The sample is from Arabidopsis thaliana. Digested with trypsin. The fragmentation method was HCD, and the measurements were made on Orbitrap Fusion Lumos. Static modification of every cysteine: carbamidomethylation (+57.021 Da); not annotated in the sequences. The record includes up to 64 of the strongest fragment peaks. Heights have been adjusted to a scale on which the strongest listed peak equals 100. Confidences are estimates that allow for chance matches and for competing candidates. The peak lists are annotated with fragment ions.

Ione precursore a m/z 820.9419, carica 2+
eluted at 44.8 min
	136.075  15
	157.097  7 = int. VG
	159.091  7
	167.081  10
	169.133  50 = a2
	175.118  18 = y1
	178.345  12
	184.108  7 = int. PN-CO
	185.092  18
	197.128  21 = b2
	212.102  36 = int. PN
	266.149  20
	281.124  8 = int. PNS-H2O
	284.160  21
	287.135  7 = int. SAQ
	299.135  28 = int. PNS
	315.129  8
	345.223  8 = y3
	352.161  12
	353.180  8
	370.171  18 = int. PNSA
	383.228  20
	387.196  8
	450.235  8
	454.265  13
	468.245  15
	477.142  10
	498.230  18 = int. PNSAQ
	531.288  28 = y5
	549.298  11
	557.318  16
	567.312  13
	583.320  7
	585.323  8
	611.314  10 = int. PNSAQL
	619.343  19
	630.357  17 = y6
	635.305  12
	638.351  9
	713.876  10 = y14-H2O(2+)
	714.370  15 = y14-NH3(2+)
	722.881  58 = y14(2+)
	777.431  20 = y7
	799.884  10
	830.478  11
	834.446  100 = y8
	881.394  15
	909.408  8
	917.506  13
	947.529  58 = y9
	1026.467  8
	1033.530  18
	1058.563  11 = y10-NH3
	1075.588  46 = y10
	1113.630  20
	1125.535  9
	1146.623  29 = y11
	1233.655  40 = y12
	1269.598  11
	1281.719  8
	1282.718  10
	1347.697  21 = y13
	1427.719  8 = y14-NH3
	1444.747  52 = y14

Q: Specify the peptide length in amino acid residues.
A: It contains 16 residues.

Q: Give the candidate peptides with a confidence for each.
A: PVPNSAQLGFVGEVAR
Probability correct: 99%